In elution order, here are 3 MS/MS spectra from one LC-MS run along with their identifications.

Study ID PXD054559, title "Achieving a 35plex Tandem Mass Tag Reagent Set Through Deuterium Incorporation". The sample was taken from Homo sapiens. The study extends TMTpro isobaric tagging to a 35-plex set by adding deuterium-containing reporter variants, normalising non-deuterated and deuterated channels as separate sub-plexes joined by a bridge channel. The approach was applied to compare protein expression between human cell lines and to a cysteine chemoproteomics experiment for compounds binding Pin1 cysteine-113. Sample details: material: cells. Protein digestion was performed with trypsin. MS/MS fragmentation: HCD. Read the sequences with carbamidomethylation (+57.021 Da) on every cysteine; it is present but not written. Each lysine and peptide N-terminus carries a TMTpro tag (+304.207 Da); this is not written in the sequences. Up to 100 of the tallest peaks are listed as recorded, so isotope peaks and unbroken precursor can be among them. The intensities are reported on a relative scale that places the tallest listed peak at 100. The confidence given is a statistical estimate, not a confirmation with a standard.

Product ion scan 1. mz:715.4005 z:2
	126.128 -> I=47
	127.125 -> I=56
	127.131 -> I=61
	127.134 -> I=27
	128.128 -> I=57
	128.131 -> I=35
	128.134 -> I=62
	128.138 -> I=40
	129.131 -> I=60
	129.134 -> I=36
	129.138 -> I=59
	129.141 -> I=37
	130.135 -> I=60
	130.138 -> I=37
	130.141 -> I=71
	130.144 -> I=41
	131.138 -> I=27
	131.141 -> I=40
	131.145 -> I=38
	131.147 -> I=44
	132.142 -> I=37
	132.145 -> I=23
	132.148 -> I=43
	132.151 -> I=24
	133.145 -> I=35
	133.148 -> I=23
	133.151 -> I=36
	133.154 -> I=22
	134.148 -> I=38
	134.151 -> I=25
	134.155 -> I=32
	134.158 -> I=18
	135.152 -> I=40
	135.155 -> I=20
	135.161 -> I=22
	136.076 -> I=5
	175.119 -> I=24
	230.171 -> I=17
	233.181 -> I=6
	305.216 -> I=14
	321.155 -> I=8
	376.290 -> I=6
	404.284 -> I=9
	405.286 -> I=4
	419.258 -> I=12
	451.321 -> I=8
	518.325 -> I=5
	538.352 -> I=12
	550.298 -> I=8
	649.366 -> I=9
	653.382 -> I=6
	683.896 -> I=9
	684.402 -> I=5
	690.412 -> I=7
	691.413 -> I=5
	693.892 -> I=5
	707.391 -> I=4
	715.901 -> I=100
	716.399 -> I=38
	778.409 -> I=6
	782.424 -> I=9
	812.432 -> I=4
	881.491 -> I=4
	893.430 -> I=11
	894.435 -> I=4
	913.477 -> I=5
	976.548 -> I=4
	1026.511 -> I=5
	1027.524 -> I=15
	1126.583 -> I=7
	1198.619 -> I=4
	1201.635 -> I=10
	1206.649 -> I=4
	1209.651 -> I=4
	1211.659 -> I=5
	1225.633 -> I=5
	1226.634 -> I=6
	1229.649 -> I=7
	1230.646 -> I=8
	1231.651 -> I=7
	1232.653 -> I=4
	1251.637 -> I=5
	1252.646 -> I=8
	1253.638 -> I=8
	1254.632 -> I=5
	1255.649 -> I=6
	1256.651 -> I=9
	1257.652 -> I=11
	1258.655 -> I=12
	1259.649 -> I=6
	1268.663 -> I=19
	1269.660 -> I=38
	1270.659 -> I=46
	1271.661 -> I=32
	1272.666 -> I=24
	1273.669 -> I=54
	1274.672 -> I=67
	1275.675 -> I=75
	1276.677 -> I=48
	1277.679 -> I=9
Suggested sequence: VNTATTTVYR
Certainty: high
Other possibilities: nothing close
Fragment annotation: [(126.128, "reporter ion"), (127.125, "reporter ion"), (127.131, "reporter ion"), (127.134, "reporter ion"), (128.128, "reporter ion"), (128.131, "reporter ion"), (128.134, "reporter ion"), (128.138, "reporter ion"), (129.131, "reporter ion"), (129.134, "reporter ion"), (129.138, "reporter ion"), (129.141, "reporter ion"), (130.135, "reporter ion"), (130.138, "reporter ion"), (130.141, "reporter ion"), (130.144, "reporter ion"), (131.138, "reporter ion"), (131.141, "reporter ion"), (131.145, "reporter ion"), (131.147, "reporter ion"), (132.142, "reporter ion"), (132.145, "reporter ion"), (132.148, "reporter ion"), (132.151, "reporter ion"), (133.145, "reporter ion"), (133.148, "reporter ion"), (133.151, "reporter ion"), (133.154, "reporter ion"), (134.148, "reporter ion"), (134.151, "reporter ion"), (134.155, "reporter ion"), (134.158, "reporter ion"), (135.152, "reporter ion"), (135.155, "reporter ion"), (135.161, "reporter ion"), (136.076, "imm Y"), (175.119, "y1"), (305.216, "intact tag"), (321.155, "y2-NH3"), (376.290, "a1"), (404.284, "b1"), (405.286, "b1 isotope"), (518.325, "b2"), (690.412, "b4"), (691.413, "b4 isotope"), (1026.511, "y9")]

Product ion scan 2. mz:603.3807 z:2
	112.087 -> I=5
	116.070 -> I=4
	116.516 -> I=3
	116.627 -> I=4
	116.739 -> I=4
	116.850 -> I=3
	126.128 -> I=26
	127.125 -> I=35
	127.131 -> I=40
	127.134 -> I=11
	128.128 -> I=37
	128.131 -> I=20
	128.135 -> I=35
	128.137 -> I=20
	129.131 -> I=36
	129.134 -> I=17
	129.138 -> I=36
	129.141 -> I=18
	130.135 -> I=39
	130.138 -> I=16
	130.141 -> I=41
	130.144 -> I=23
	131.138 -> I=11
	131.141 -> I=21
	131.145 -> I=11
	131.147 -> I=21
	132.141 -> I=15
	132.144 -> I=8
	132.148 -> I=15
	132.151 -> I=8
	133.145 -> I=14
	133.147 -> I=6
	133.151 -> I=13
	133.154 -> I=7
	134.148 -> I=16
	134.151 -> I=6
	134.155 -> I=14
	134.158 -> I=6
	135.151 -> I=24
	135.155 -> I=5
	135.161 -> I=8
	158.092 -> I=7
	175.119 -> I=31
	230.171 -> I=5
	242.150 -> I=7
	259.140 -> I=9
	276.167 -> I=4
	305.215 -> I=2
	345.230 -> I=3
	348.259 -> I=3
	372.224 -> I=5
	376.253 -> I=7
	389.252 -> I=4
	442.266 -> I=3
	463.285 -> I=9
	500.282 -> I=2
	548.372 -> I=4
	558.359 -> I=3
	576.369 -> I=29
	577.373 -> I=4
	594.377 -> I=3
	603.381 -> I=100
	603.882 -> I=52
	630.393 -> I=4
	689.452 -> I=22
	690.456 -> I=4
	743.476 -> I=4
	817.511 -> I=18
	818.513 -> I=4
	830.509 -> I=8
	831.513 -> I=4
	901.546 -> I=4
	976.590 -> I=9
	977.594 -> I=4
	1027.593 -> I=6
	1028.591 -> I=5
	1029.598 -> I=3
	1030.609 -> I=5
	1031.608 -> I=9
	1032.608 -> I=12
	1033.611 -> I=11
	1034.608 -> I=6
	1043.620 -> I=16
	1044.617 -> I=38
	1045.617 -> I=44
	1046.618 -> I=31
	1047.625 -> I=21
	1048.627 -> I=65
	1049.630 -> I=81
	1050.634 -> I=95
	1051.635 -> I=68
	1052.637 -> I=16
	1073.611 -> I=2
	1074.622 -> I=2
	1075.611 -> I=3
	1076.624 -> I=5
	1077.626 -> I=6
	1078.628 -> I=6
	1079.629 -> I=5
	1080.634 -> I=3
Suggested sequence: ASLLQLTR
Certainty: very high
Other possibilities: nothing close
Fragment annotation: [(112.087, "imm R-NH3"), (126.128, "reporter ion"), (127.125, "reporter ion"), (127.131, "reporter ion"), (127.134, "reporter ion"), (128.128, "reporter ion"), (128.131, "reporter ion"), (128.135, "reporter ion"), (128.137, "reporter ion"), (129.131, "reporter ion"), (129.134, "reporter ion"), (129.138, "reporter ion"), (129.141, "reporter ion"), (130.135, "reporter ion"), (130.138, "reporter ion"), (130.141, "reporter ion"), (130.144, "reporter ion"), (131.138, "reporter ion"), (131.141, "reporter ion"), (131.145, "reporter ion"), (131.147, "reporter ion"), (132.141, "reporter ion"), (132.144, "reporter ion"), (132.148, "reporter ion"), (132.151, "reporter ion"), (133.145, "reporter ion"), (133.147, "reporter ion"), (133.151, "reporter ion"), (133.154, "reporter ion"), (134.148, "reporter ion"), (134.151, "reporter ion"), (134.155, "reporter ion"), (134.158, "reporter ion"), (135.151, "reporter ion"), (135.155, "reporter ion"), (135.161, "reporter ion"), (158.092, "y1-NH3"), (175.119, "y1"), (259.140, "y2-NH3"), (276.167, "y2"), (305.215, "intact tag"), (348.259, "a1"), (372.224, "y3-NH3"), (376.253, "b1"), (389.252, "y3"), (442.266, "int(SLLQ)"), (463.285, "b2"), (500.282, "y4-NH3"), (548.372, "a3"), (558.359, "b3-H2O"), (576.369, "b3"), (577.373, "b3 isotope"), (594.377, "precursor-H2O++"), (603.381, "precursor++"), (603.882, "precursor++ isotope"), (630.393, "y5"), (689.452, "b4"), (690.456, "b4 isotope"), (743.476, "y6"), (817.511, "b5"), (818.513, "b5 isotope"), (830.509, "y7"), (831.513, "y7 isotope")]

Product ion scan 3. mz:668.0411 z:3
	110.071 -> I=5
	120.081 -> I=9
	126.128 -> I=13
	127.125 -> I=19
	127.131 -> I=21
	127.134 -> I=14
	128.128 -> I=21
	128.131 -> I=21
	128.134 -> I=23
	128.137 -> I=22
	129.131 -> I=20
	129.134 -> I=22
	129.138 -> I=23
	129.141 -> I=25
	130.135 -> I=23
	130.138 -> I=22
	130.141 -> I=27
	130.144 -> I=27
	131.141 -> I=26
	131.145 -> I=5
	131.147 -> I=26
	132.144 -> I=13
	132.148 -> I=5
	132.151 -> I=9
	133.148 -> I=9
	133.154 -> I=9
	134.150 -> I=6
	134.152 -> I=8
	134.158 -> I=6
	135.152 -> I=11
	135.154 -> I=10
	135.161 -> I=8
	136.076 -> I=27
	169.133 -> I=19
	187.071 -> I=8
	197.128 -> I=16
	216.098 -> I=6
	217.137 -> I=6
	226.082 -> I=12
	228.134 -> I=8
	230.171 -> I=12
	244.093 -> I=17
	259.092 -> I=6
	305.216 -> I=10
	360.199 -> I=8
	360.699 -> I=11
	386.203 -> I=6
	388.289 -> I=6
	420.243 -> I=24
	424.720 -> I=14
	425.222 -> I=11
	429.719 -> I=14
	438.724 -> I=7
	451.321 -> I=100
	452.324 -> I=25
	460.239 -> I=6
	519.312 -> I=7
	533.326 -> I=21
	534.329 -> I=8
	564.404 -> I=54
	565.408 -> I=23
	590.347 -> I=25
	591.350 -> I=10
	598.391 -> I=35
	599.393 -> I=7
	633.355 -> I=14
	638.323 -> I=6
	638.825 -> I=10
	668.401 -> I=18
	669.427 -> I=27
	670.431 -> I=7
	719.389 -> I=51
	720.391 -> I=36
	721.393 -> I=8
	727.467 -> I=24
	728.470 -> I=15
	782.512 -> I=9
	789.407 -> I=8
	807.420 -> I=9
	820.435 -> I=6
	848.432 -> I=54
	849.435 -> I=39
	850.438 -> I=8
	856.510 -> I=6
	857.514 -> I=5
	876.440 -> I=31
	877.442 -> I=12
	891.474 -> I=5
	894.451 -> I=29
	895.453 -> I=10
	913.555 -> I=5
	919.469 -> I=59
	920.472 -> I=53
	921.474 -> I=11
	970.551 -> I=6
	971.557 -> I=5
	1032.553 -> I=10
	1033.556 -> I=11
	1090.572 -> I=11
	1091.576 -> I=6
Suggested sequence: DLGEEALNEYLK
Certainty: very high
Other possibilities: nothing close
Fragment annotation: [(126.128, "reporter ion"), (127.125, "reporter ion"), (127.131, "reporter ion"), (127.134, "reporter ion"), (128.128, "reporter ion"), (128.131, "reporter ion"), (128.134, "reporter ion"), (128.137, "reporter ion"), (129.131, "reporter ion"), (129.134, "reporter ion"), (129.138, "reporter ion"), (129.141, "reporter ion"), (130.135, "reporter ion"), (130.138, "reporter ion"), (130.141, "reporter ion"), (130.144, "reporter ion"), (131.141, "reporter ion"), (131.145, "reporter ion"), (131.147, "reporter ion"), (132.144, "reporter ion"), (132.148, "reporter ion"), (132.151, "reporter ion"), (133.148, "reporter ion"), (133.154, "reporter ion"), (134.150, "reporter ion"), (134.152, "reporter ion"), (134.158, "reporter ion"), (135.152, "reporter ion"), (135.154, "reporter ion"), (135.161, "reporter ion"), (136.076, "imm Y"), (187.071, "int(GE)"), (216.098, "int(NE-CO)"), (226.082, "int(NE-H2O)"), (228.134, "int(LN)"), (244.093, "int(NE)"), (259.092, "int(EE)"), (305.216, "intact tag"), (420.243, "b1"), (451.321, "y1"), (452.324, "y1 isotope"), (533.326, "b2"), (534.329, "b2 isotope"), (564.404, "y2"), (565.408, "y2 isotope"), (590.347, "b3"), (591.350, "b3 isotope"), (633.355, "y8-H2O++"), (719.389, "b4"), (720.391, "b4 isotope"), (721.393, "b4 2nd isotope"), (727.467, "y3"), (728.470, "y3 isotope"), (820.435, "a5"), (848.432, "b5"), (849.435, "b5 isotope"), (850.438, "b5 2nd isotope"), (856.510, "y4"), (857.514, "y4 isotope"), (891.474, "a6"), (919.469, "b6"), (920.472, "b6 isotope"), (921.474, "b6 2nd isotope"), (970.551, "y5"), (971.557, "y5 isotope"), (1032.553, "b7"), (1033.556, "b7 isotope")]